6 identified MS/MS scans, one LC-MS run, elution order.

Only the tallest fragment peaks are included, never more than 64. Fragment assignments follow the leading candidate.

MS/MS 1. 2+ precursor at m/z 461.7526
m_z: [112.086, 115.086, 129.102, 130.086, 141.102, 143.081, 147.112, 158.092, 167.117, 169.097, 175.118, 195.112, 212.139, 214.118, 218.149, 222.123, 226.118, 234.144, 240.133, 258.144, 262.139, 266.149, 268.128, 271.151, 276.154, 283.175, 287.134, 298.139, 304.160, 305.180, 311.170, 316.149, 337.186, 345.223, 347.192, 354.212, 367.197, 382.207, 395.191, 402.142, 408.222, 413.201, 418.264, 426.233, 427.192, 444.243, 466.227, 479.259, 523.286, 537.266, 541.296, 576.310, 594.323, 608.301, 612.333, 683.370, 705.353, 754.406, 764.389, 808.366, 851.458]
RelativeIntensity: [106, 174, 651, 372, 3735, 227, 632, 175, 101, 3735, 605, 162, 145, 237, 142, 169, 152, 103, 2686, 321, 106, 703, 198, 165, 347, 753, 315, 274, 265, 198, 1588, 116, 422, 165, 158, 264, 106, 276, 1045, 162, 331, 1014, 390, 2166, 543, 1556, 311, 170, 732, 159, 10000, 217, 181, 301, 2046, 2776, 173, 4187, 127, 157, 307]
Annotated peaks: y5+ (541.30); y8+ (754.41); a2+ (141.10); b2+ (169.10); y7+ (683.37); b3+ (240.13); y9++ (426.23); y6+ (612.33); b4+ (311.17); y4+ (444.24); int PPAE (395.19); a4+ (283.18); y5-H2O+ (523.29); int APP (266.15); y1-H2O+ (129.10); y1+ (147.11); int AAPP (337.19); y1-NH3+ (130.09); y2+ (276.15); int PAAAP (408.22); y2-H2O+ (258.14); y9+ (851.46); b5+ (382.21); int PAE (298.14); a5+ (354.21); int AAA (214.12); int AA (143.08); b7+ (576.31); y6-H2O+ (594.32); int AA-CO (115.09); b6+ (479.26); b3-H2O+ (222.12); y5++ (271.15); int PP (195.11); y3+ (347.19); a3+ (212.14); int PP-CO (167.12)
Likeliest peptide: APAAAPPAEK
Confidence: 99%
Elemental formula: C41H67N11O13
Observed mass: 921.491 Da
Order not fixed by the main ion series: none

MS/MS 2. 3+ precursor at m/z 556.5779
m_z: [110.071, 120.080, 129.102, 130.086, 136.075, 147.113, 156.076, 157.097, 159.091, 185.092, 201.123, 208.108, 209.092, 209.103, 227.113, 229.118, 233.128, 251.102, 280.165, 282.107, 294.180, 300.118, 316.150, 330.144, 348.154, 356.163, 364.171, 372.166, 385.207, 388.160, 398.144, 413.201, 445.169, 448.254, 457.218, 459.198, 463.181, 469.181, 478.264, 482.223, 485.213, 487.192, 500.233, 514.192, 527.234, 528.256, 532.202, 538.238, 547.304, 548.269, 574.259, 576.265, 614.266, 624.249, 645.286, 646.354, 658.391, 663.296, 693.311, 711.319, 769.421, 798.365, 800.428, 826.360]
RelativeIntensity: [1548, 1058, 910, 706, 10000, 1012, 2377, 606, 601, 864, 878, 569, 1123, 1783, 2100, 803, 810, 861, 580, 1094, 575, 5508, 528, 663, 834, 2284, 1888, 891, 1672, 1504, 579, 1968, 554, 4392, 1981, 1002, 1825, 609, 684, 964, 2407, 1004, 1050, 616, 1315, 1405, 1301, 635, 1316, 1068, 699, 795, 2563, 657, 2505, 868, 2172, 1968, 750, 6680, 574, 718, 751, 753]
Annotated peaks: imm(Y) (136.08); y6+ (711.32); int PSD (300.12); y5+ (614.27); b6-H2O+ (645.29); int PSYH (485.21); y1+ (156.08); y6++ (356.16); y2+ (227.11); int PSDI (413.20); b6+ (663.30); y3+ (364.17); b4+ (463.18); y2-H2O+ (209.10); imm(H) (110.07); int SYH (388.16); y4+ (527.23); int PSD-H2O (282.11); a5+ (548.27); int PSDIS (500.23); int SYHA (459.20); int YHA (372.17); int IS (201.12); int PS (185.09); int SY (251.10); b3+ (348.15); a2+ (233.13); int DI (229.12); b5+ (576.27); b7+ (826.36); y6-H2O+ (693.31); a7+ (798.37); b3-H2O+ (330.14); int PS-CO (157.10); b4-H2O+ (445.17); int SDI (316.15)
Likeliest peptide: YPSDISYMPSYHAH
Confidence: 95%
Elemental formula: C76H102N18O23S
Observed mass: 1666.712 Da
Order not fixed by the main ion series: Y1-S3

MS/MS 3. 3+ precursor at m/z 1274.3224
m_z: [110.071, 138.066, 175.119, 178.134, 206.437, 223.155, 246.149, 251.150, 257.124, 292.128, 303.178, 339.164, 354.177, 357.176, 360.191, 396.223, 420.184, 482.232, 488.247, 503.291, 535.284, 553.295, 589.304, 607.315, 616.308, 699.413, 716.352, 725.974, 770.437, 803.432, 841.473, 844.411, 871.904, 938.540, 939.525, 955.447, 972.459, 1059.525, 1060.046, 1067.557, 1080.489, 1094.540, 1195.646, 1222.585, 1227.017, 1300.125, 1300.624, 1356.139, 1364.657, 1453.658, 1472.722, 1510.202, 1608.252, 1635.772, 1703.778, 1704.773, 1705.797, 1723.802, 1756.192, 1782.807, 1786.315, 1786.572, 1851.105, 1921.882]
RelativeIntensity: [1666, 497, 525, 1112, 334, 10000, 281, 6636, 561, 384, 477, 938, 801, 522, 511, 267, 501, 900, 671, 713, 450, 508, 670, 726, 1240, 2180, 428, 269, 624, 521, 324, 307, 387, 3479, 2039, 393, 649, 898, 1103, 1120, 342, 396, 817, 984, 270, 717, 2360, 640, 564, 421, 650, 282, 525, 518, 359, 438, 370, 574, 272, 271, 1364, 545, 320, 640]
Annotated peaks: a2+ (223.16); b2+ (251.15); y9+ (938.54); y6+ (699.41); imm(H) (110.07); int PVYQQ (616.31); int QQPQ (482.23); int QQP (354.18); b6+ (607.32); y4+ (503.29); int PVYQ (488.25); b6-H2O+ (589.30); y7+ (770.44); int QQ (257.12); y1+ (175.12); int PTSA (357.18); b8+ (803.43); int PVY (360.19); int PTSAPV (553.30); int YQQ (420.18); y2+ (303.18); int YQ (292.13); y8+ (841.47); int QPVA (396.22)
Likeliest peptide: HIPTSAPVYQQPQQQPVAQSYGGYKEPAAPVSIQR
Confidence: 90%
Elemental formula: C171H262N48O52
Observed mass: 3819.945 Da
Order not fixed by the main ion series: H1-I2, P3-A6, P7-V8, Y9-E26, P30-V31, S32-I33

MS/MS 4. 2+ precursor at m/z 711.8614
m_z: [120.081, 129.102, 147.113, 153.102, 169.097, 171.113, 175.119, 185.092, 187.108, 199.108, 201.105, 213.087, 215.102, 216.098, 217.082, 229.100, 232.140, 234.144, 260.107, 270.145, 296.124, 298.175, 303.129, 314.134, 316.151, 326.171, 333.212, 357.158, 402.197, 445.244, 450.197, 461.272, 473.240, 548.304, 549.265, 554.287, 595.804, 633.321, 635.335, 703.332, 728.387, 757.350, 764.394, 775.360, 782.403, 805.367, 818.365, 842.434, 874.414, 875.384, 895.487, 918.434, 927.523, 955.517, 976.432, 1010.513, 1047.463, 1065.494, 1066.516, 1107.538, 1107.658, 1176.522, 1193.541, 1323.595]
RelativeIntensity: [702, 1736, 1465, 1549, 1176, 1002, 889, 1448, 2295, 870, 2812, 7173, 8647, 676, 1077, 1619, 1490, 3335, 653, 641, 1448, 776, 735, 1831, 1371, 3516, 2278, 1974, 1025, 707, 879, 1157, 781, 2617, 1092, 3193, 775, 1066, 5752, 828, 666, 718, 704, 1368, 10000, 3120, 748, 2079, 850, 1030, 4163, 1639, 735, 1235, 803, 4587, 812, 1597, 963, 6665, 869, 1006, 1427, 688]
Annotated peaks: y7+ (782.40); b2+ (215.10); int PD (213.09); y6+ (635.34); y9+ (1010.51); y8+ (895.49); int PDI (326.17); y2+ (234.14); y10++ (554.29); y5+ (548.30); a2+ (187.11); y3+ (333.21); int DTP (314.13); y1-H2O+ (129.10); y1+ (147.11); int PD-CO (185.09); int DTP-H2O (296.12); b3+ (316.15); y4+ (461.27); int DT (217.08); int SSQV (402.20); int TP-CO (171.11); int FSSQ (450.20); int TP (199.11); int PDIF (473.24); y11-H2O++ (595.80); int SSQ (303.13); y7-H2O+ (764.39); imm(F) (120.08); int SQ (216.10)
Likeliest peptide: VDTPDIFSSQVSK
Confidence: 99%
Elemental formula: C62H99N15O23
Observed mass: 1421.708 Da
Order not fixed by the main ion series: V1-D2

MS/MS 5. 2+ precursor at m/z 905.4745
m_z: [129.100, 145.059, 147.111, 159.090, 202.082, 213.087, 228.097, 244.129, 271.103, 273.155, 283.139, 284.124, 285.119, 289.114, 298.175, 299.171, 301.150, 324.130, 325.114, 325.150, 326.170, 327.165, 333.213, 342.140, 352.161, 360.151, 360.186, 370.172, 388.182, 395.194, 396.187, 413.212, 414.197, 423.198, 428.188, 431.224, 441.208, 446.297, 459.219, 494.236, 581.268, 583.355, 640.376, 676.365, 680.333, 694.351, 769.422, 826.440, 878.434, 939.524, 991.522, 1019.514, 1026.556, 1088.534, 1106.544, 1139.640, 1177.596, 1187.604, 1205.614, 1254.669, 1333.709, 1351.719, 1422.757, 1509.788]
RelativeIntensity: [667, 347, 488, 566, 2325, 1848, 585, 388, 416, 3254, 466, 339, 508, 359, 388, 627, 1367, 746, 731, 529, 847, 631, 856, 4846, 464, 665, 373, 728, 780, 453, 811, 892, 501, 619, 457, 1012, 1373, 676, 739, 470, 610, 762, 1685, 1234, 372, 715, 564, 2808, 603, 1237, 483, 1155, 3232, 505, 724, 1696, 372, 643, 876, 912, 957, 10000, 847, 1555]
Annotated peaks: y13+ (1351.72); a4+ (273.16); y10+ (1026.56); y8+ (826.44); b3+ (202.08); int PD (213.09); y11+ (1139.64); y6+ (640.38); y15+ (1509.79); b6-H2O+ (441.21); b4+ (301.15); y9+ (939.52); y13++ (676.37); a6+ (431.22); y13-H2O+ (1333.71); y12+ (1254.67); y3+ (333.21); int PDI (326.17); y14+ (1422.76); b5+ (388.18); y5+ (583.36); int EGH (324.13); b6+ (459.22); b5-H2O+ (370.17); y4+ (446.30); y1-H2O+ (129.10); y7+ (769.42); y1+ (147.11); b4-H2O+ (283.14); int GVS (244.13); a5+ (360.19); b2+ (145.06); int APD (284.12)
Likeliest peptide: SGGVSAPDISLGEGHLSVK
Confidence: 99%
Elemental formula: C77H128N22O28
Observed mass: 1808.934 Da
Order not fixed by the main ion series: S1-G2, S17-V18

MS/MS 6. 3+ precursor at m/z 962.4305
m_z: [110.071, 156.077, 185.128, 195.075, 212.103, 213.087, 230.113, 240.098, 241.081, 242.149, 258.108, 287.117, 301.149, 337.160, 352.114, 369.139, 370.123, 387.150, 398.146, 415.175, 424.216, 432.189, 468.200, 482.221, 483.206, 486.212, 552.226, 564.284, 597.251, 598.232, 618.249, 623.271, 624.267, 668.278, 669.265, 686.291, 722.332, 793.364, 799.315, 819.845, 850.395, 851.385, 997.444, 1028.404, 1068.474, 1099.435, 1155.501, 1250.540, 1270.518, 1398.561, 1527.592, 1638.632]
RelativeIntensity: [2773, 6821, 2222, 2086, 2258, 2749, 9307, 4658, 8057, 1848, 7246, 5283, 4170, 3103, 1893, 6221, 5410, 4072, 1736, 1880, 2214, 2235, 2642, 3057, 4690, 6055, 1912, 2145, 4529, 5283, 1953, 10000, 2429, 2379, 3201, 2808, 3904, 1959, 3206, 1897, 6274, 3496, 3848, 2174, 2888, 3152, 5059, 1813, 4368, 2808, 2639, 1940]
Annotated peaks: y5+ (623.27); a2+ (230.11); b2-NH3+ (241.08); b2+ (258.11); y1+ (156.08); y8+ (850.40); b3-H2O+ (369.14); y4+ (486.21); b3-NH3+ (370.12); y2+ (287.12); b5-NH3+ (598.23); b4-NH3+ (483.21); b2-H2O+ (240.10); b5-H2O+ (597.25); int TQA (301.15); b3+ (387.15); y6+ (722.33); b6-NH3+ (669.27); int HAQ (337.16); b4-H2O+ (482.22); b6+ (686.29); imm(H) (110.07); y4-H2O+ (468.20); int AMTQ (432.19); int AL (185.13); y15-NH3++ (819.85); y3+ (415.18); int LQ (242.15); y3-NH3+ (398.15)
Likeliest peptide: QEELDAMTQALQEQDSAFGAVHAQMH
Confidence: 90%
Elemental formula: C120H185N35O44S2
Observed mass: 2884.270 Da
Order not fixed by the main ion series: Q1-E2, L4-A6, M7-F18, G19-A20

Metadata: The sample was sourced from Homo sapiens. Experimental condition: clinical group: histologically normal; time: adult; material: CD8+ T cells; extract: basic reversed-phase peptide fractionation; method: basic reversed-phase fractionation, LTQ Orbitrap Elite; fraction: 11. Acquired with HCD fragmentation.